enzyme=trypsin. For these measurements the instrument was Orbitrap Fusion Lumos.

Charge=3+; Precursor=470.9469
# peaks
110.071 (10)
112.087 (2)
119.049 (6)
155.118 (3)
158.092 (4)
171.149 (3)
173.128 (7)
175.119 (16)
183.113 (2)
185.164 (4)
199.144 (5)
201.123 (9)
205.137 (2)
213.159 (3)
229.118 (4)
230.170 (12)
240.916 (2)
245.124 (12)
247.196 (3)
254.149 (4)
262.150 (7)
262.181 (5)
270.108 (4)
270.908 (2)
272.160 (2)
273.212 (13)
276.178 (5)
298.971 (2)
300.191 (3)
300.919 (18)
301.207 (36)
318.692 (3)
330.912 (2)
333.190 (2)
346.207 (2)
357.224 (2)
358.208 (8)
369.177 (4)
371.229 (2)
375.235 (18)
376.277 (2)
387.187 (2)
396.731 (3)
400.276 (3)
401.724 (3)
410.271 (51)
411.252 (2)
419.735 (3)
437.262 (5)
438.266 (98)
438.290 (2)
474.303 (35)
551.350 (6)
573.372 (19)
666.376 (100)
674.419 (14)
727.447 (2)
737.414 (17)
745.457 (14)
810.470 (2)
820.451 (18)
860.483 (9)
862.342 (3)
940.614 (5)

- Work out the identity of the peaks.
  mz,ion
110.071,imm H
112.087,imm R-17
158.092,y1-17
171.149,int VV-28
173.128,int TV-28
175.119,y1
183.113,int TV-18
185.164,int VL-28
199.144,int VV
201.123,int TV
213.159,int VL
229.118,int LD
230.170,tag ion
245.124,y2-17
254.149,int ATV-18
262.150,y2
272.160,int ATV
273.212,a1
276.178,b3^2+
300.191,int TVV
301.207,b1
357.224,y3-18
358.208,y3-17
371.229,int ATVV
375.235,y3
387.187,int DATV
410.271,a2
419.735,b6^2+
438.266,b2
474.303,y4
551.350,b3
573.372,y5
666.376,b4
674.419,y6
727.447,y7-18
737.414,b5
745.457,y7
820.451,b6-18
860.483,y8

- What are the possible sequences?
  [TMT6plex]-AHLDATVVLSR (very strong)

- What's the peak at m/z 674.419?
  The ion at m/z 674.419 is y6, corresponding to the last 6 residues (TVVLSR), charge 1+.